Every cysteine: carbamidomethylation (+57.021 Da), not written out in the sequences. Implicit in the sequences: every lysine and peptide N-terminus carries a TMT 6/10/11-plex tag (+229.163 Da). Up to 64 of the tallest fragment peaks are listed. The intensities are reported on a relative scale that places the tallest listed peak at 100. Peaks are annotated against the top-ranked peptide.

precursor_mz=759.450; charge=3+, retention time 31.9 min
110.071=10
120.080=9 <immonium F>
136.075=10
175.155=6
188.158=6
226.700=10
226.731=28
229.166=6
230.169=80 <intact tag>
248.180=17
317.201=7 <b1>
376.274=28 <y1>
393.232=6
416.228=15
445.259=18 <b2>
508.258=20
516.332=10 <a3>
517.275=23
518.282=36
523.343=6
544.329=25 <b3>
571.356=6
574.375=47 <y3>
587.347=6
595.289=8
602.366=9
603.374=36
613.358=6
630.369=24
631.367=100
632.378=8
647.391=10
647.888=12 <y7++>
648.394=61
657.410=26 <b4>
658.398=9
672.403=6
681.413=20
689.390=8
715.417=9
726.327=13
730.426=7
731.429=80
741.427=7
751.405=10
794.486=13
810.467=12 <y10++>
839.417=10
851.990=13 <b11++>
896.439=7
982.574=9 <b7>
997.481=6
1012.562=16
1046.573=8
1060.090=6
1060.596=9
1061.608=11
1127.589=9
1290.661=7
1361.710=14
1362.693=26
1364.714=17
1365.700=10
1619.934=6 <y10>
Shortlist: {"SQVLPIDTFKDPTK": "99%"}
Modified residues: only the fixed ones
Formula: C96[13C]12H177N20[15N]3O29
Calculated mass: 2275.3396 Da
Matched intensity: 27%
Bonds covered: 7 of 13
From protein: MATH domain-containing protein (At3g20370, A0A384KW99)
Protein positions: 190-203
Protein's organism: Arabidopsis thaliana
Specificity: one end was not made by the enzyme
Residues the ladder does not order: P5-D7, T8-D11, P12-T13

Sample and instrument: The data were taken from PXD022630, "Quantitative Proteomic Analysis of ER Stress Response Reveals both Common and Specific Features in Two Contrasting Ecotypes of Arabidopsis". The sample was sourced from Arabidopsis thaliana. Sample details: material: whole seedlings. The digest was prepared with trypsin. The fragmentation method was HCD, and the measurements were made on Q Exactive.